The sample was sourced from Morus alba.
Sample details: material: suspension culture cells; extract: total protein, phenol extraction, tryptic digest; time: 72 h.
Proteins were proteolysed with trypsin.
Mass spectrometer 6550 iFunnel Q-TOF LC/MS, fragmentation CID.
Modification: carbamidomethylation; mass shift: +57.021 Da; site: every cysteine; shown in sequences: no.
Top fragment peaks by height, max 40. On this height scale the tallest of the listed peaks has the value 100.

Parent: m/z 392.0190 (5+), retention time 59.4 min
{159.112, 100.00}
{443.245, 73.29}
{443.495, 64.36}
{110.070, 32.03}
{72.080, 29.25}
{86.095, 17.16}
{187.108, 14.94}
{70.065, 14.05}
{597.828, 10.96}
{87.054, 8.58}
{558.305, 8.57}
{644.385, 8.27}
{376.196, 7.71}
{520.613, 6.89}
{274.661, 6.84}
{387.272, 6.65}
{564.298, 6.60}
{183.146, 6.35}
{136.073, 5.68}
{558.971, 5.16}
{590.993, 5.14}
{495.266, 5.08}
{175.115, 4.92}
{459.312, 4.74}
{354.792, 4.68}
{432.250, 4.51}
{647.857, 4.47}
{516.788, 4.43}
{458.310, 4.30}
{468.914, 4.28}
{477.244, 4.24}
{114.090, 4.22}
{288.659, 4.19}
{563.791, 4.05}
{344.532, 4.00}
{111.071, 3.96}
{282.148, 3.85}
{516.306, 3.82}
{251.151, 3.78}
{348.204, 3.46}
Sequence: SVPLHEVYLHHWALVR
Match confidence: 0.99
Mods: none
Chemical formula: C93H138N26O21
Mass error: +2.9 ppm
Share of listed intensity explained: 54%
Cleavages seen: 9 of 15
Source protein: Stress up-regulated Nod 19 protein (L484_011611, W9RZ49)
Location: 83-98
Precursor neutral mass: 1955.059 Da
Labelled peaks:
159.112,a(2)
110.070,immonium H
72.080,immonium V
86.095,immonium L/I
187.108,b(2)
70.065,immonium P
597.828,y(9)++
558.305,y(13)+++
644.385,y(5)
520.613,y(12)+++
387.272,y(3)
136.073,immonium Y
175.115,y(1)
458.310,y(4)
477.244,int PLHE
344.532,y(8)+++
251.151,int LH
348.204,int PLH